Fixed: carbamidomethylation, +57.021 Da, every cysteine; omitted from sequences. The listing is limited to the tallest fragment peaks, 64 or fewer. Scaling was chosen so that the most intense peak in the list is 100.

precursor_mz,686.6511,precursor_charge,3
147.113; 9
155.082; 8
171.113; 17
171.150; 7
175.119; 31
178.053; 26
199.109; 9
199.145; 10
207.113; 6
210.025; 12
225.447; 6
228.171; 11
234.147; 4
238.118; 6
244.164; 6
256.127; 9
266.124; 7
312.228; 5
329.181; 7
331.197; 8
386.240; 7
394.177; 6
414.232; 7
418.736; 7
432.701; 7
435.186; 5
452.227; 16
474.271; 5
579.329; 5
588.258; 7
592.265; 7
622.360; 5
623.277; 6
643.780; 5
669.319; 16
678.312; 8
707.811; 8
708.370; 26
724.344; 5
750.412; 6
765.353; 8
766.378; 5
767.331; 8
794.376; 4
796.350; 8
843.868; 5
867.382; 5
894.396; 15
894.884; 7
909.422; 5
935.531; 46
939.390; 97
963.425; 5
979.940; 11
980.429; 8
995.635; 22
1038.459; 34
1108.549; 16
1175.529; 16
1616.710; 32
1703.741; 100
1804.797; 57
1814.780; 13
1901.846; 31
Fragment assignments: {"y15": 1703.741, "y8": 939.390, "y16": 1804.797, "y9": 1038.459, "y14": 1616.710, "y17": 1901.846, "y1": 175.119, "int PT-CO": 171.113, "y10": 1175.529, "y3": 452.227, "y16-NH3++": 894.396, "y18++": 979.940, "int PT": 199.109, "int GPT": 256.127, "int GP": 155.082, "y12-NH3++": 707.811, "int QH": 266.124, "y10++": 588.258, "int GPT-H2O": 238.118, "y15-NH3++": 843.868, "y11-NH3++": 643.780}
Best match: VGPTSGQQQHVSGNNDYNR
Assignment confidence: confident, 99%
Chemical formula: C83H128N30O32; Theoretical neutral mass: 2056.9311 Da; Error: +0.2 ppm; Taxon: Saccharomyces cerevisiae

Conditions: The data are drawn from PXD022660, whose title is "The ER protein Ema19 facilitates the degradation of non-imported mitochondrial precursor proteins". Species listed for the study: Chlamydomonas reinhardtii and Saccharomyces cerevisiae. Experimental condition: material: cell lysate; medium: full medium with 2% glucose; extract: GFP-Trap co-immunoprecipitation, on-bead tryptic digest. Protein digestion was performed with trypsin. MS used: Q Exactive HF. Fragments with a clear isotope pattern were recalculated as singly charged ions.